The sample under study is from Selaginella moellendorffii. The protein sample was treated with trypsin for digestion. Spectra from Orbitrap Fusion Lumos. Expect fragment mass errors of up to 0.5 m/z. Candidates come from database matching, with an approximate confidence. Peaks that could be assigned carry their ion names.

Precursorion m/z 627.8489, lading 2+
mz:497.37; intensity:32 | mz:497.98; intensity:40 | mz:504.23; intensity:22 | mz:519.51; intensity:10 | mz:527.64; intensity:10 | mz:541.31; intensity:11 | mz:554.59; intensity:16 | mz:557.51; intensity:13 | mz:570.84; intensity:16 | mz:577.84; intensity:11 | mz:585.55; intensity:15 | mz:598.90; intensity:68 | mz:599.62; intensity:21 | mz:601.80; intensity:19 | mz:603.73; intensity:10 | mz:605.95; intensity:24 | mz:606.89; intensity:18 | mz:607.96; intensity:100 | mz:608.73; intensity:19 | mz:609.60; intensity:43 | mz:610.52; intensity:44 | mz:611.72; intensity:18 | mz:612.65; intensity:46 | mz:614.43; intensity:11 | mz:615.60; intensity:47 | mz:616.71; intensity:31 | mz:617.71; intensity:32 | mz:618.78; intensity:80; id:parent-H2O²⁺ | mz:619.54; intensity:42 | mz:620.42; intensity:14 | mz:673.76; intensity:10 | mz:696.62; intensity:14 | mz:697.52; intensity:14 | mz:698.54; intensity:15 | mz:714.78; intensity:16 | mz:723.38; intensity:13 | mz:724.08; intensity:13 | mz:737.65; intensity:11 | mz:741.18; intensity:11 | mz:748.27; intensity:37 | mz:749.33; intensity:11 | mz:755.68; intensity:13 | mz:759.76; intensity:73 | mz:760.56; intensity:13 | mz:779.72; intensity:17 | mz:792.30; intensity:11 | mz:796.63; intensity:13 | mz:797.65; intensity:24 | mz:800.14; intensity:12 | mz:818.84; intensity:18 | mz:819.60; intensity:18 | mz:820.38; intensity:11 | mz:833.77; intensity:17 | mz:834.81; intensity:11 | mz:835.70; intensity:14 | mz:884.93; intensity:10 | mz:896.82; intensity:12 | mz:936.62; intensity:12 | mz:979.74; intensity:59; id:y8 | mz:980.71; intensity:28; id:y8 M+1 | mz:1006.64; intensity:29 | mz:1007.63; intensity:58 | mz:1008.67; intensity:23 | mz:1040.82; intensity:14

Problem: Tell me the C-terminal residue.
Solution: Lysine (K)

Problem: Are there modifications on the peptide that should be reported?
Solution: Negative.

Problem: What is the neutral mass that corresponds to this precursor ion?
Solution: (m/z − 1.00728) × 2 = 1253.683 Da.

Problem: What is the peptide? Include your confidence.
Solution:
1) FKAEFPIFQK - good, 95%

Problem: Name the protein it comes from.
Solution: Glutathione peroxidase (SELMODRAFT_140057, D8QNI9), residues 91 to 100.

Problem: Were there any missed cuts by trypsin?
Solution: The count is 1, after K2.